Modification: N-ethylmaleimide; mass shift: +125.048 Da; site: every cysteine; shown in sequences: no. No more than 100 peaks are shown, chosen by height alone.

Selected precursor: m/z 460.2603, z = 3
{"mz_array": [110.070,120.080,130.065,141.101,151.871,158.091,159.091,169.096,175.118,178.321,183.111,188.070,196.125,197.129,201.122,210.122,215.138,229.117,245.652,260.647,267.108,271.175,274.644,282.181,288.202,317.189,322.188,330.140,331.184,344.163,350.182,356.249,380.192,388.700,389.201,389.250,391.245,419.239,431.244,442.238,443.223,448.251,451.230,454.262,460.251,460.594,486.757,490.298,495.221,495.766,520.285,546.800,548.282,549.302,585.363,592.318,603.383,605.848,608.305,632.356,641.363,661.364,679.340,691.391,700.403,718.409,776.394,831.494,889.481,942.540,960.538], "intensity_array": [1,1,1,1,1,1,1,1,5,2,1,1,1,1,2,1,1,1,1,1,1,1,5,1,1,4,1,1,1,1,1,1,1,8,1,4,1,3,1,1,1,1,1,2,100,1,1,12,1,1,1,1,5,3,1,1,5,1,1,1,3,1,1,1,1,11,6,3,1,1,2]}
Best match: PAIHEIDITTLR, 0.99
PTMs: none; Chemical formula: C61H103N17O19; Precursor mass error: -1.8 ppm; Share of listed intensity explained: 45%; Backbone bonds with an ion: 11 of 11; Source protein: Large ribosomal subunit protein uL2m (FGENESH: predicted gene_8.105, A0A0K3CFA8); Protein's organism: Rhodotorula toruloides; Measured neutral mass: 1377.759 Da; Order not fixed by the main ion series: none
What each peak is: 490.298 [y4]; 718.409 [y6]; 388.700 [b7^2]; 776.394 [b7]; 603.383 [y5]; 548.282 [b5]; 175.118 [y1]; 274.644 [b5^2]; 389.250 [y3]; 549.302 [y9^2]; 831.494 [y7]; 641.363 [y11^2]; 419.239 [b4]; 201.122 [int ID-CO]; 960.538 [y8]; 454.262 [p-H2O^3]; 331.184 [b6^2]; 267.108 [int HE]; 110.070 [imm H]; 210.122 [b4^2]; 605.848 [y10^2]; 141.101 [a2]; 889.481 [b8]; 495.221 [int HEID]; 661.364 [b6]; 288.202 [y2]; 632.356 [y11-H2O^2]; 245.652 [y4^2]; 322.188 [int AIH]; 391.245 [a4]; 169.096 [b2]; 451.230 [int AIHE]; 520.285 [a5]; 380.192 [int IHE]; 271.175 [y2-NH3]; 215.138 [int IT]; 229.117 [int ID]; 389.201 [b7^2 iso1]; 486.757 [b9-H2O^2]; 282.181 [b3]; 700.403 [y6-H2O]; 197.129 [int IT-H2O]; 495.766 [b9^2]; 585.363 [y5-H2O]; 158.091 [y1-NH3]

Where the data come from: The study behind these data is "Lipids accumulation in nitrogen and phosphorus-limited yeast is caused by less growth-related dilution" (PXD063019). Species in the dataset: Yarrowia lipolytica and Rhodotorula toruloides. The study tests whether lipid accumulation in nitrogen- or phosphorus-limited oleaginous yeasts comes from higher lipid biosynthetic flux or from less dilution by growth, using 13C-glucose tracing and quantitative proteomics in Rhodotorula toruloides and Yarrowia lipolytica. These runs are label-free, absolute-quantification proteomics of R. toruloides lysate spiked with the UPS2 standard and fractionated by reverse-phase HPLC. The sample: strain: IFO0880; material: cells; method: label-free data-dependent acquisition, Orbitrap Fusion Lumos. Enzyme: trypsin. Tandem mass spectra were obtained by HCD.